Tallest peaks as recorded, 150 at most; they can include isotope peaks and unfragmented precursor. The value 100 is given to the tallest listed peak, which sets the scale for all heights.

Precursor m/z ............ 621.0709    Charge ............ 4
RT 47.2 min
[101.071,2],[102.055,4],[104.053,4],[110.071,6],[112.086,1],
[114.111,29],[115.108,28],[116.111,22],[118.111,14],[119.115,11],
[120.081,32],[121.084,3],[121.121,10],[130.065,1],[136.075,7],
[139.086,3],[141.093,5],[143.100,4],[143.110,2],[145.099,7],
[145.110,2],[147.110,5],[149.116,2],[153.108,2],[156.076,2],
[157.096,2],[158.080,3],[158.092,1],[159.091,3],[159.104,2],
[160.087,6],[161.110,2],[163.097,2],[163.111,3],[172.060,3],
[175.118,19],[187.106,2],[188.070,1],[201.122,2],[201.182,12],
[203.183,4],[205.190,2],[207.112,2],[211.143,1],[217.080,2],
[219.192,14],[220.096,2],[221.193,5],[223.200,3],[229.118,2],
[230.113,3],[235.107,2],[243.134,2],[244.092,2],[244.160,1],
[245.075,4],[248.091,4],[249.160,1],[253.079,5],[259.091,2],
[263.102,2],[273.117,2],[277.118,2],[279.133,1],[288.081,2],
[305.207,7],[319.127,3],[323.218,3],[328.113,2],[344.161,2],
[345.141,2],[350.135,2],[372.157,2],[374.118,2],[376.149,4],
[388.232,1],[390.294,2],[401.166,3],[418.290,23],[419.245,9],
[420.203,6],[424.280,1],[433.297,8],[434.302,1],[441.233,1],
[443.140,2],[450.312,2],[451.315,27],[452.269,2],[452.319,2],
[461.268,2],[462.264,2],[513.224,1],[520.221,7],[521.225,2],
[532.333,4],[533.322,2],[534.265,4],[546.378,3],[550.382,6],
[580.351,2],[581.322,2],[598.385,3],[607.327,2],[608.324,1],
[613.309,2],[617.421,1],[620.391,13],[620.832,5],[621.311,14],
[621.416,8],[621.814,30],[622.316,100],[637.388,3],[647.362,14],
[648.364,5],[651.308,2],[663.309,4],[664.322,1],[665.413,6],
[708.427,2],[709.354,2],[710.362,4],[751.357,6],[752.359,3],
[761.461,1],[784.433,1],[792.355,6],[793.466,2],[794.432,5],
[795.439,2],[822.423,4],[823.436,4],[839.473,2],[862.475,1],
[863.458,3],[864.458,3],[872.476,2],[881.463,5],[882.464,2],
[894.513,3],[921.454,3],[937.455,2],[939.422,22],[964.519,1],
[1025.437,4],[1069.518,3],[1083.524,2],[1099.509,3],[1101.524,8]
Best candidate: (itraq8)-NLDFSFDEESVTQDVK(itraq8) [0.99]
Modifications: an iTRAQ 8-plex tag on the N-terminus and an iTRAQ 8-plex tag on K16
Formula: C95[13C]14H169N25[15N]2O38
Error: +0.5 ppm
Bond coverage: 9 of 15
Source protein: Neural-cadherin (C7M84_013360, A0A3R7PEK9)
Precursor neutral mass: 2480.254 Da
Residues the ladder does not order: N1-L2, F6-V11
Matched peaks: imm Q 101.071, imm E 102.055, tag reporter 114.111, tag reporter 115.108, tag reporter 116.111, tag reporter 118.111, tag reporter 119.115, tag reporter 121.121, y(4)-H2O++ 388.232, y(1) 451.315, y(1) isotope 452.319, b(2) 532.333, y(2) 550.382, b(3) 647.362, b(3) isotope 648.364, y(3) 665.413, y(4) 793.466, b(4) 794.432, b(4) isotope 795.439, b(5)-H2O 863.458, b(5)-H2O isotope 864.458, b(5) 881.463, b(5) isotope 882.464, y(5) 894.513

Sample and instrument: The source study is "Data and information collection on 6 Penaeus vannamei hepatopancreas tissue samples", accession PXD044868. Sample: Penaeus vannamei. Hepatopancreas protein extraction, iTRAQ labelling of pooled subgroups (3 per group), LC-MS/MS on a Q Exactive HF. The sample: material: hepatopancreas; treatment: white spot syndrome virus infection; time: 12 h post infection. Enzyme: trypsin. The instrument in this experiment was Q Exactive HF.